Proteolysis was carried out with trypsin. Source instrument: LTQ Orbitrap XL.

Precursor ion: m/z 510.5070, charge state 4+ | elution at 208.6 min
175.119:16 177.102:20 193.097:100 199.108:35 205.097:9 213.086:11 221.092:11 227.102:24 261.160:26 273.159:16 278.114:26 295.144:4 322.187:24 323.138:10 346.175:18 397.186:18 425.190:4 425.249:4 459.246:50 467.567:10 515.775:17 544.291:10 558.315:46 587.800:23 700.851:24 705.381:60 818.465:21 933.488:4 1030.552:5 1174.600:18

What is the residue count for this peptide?
18 amino acid residues.

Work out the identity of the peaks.
175.12,y1
322.19,y2
459.25,y3
558.32,y4
705.38,y5
818.47,y6
933.49,y7
1030.55,y8
515.78,y8 2+
544.29,y9 2+
1174.60,y10
587.80,y10 2+
700.85,y12 2+
467.57,y12 3+
221.09,b2
278.11,b3
193.10,a2
177.10,int(GF-CO)
199.11,int(TP)
205.10,int(GF)
213.09,int(PD)
227.10,int(PE)
261.16,int(FI)

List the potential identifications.
1. GYGFITPESGPDLFVHFR (high, 99%)

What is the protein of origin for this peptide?
Cold-shock protein (E6B08_18405, A0A4D6XBV1), residues 18 to 35 (not unique: other genes encoding it, 11).